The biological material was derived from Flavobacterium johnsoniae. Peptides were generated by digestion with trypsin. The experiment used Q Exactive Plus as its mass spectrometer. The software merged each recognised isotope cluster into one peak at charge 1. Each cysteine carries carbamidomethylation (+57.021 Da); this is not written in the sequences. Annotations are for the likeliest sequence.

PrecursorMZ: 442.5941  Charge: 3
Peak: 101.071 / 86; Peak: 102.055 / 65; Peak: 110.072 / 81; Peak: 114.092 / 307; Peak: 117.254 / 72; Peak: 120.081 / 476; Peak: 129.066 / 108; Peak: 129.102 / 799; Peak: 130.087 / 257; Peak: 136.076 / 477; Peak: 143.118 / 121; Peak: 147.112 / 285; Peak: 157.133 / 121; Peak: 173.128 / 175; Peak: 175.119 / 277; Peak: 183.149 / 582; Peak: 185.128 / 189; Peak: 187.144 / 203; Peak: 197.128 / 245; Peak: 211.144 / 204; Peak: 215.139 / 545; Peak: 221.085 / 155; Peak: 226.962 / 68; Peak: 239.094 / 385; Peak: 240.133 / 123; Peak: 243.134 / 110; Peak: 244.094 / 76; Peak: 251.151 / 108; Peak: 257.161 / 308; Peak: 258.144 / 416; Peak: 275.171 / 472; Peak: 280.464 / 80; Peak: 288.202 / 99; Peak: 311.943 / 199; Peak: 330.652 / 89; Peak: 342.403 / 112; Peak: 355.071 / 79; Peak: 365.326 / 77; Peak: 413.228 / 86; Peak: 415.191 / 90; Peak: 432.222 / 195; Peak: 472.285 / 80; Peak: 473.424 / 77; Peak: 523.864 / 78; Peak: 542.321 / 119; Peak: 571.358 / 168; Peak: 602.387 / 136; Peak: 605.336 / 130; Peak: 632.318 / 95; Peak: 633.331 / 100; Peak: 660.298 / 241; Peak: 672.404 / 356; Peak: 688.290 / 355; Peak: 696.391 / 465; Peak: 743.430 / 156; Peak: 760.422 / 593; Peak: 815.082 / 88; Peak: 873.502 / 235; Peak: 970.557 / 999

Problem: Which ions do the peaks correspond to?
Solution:
mz,ion
147.11,y1 +K
275.17,y2 +Q
632.32,y5 +ELD
760.42,y6 +K
873.50,y7 +I
970.56,y8 +P
542.32,y9++ +L
243.13,b2 +EI
129.10,y1-H2O
130.09,y1-NH3
257.16,y2-H2O
258.14,y2-NH3
102.06,a1
215.14,a2
696.39,internal PIKELD
101.07,Imm-Q

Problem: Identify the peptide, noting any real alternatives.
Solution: {"EILPIKELDQK": "very high, 99%"}

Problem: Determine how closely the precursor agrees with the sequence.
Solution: By calculation the m/z is 442.5940, which means an error of +0.2 ppm.

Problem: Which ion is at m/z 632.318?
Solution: The peak at m/z 632.318 comes from y5, that is, the last 5 residues (ELDQK), charge 1+.

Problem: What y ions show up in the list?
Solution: y1, y2, y5, y6, y7, y8 and y9.